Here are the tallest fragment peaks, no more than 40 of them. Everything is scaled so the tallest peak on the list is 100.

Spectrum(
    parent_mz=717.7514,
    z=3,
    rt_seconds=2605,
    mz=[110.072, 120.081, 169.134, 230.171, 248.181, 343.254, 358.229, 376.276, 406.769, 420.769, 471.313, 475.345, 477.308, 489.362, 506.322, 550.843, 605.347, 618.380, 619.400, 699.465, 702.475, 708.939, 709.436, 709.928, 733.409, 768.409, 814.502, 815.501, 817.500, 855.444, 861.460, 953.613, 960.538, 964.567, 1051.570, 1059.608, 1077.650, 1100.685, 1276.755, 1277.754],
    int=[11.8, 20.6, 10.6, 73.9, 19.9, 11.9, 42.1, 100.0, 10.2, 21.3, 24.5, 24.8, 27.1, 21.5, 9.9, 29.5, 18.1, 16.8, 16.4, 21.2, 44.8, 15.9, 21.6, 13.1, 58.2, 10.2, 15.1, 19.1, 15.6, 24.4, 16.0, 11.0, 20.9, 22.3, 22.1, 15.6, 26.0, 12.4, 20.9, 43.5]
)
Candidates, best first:
- (tmt)-RLNQVIFPVSYNDK(tmt) (prob. 98%)
Mods: a TMT 6/10/11-plex tag on the N-terminus and a TMT 6/10/11-plex tag on K14; Intensity explained: 38%; Cleavages seen: 7 of 13; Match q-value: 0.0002; From protein: N-alpha-acetyltransferase 50 (Naa50, A0A8I5ZQ10); Residues: 42-55; Protein's organism: Rattus norvegicus; Precursor neutral mass: 2150.232 Da; Order not shown by the fragments: R1-V5, P8-V9, N12-D13
Fragment annotation:
376.276 → y1+
230.171 → intact tag
550.843 → b7++
477.308 → b6++
855.444 → y5+
1051.570 → y7+
420.769 → b5++
120.081 → imm(F)
605.347 → y3+
1100.685 → b7+
953.613 → b6+
768.409 → y4+

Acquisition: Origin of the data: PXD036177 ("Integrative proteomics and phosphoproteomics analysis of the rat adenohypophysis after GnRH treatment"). Sample species: Rattus norvegicus. Proteolysis was carried out with trypsin. Fragmentation: HCD; instrument: Q Exactive HF.